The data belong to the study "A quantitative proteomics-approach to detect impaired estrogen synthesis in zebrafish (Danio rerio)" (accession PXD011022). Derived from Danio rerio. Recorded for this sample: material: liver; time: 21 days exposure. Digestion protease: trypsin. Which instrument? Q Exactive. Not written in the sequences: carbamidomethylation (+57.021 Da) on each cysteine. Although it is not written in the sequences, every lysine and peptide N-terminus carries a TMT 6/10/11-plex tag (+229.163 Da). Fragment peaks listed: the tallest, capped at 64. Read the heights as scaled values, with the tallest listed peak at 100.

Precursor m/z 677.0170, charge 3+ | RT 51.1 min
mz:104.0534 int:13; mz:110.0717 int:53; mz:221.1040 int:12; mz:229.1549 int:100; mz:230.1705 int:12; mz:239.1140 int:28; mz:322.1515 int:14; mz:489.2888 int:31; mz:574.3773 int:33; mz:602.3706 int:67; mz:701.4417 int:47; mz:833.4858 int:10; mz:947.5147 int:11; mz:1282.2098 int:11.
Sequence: TTGIVMDSGDGVTHTVPI (confidence 90%)
PTMs: only the fixed ones
Formula: C84[13C]4H146N21[15N]O30S
Theoretical neutral mass: 2028.0400 Da
Intensity explained: 92%
Backbone bonds with an ion: 5 of 17
Neutral mass: 2028.029 Da
Fragment annotation: 229.1549 -> y2, 489.2888 -> b3, 602.3706 -> b4, 701.4417 -> b5, 947.5147 -> b7, 574.3773 -> a4, 221.1040 -> int(TH-H2O), 239.1140 -> int(TH), 104.0534 -> immonium M, 110.0717 -> immonium H, 230.1705 -> intact tag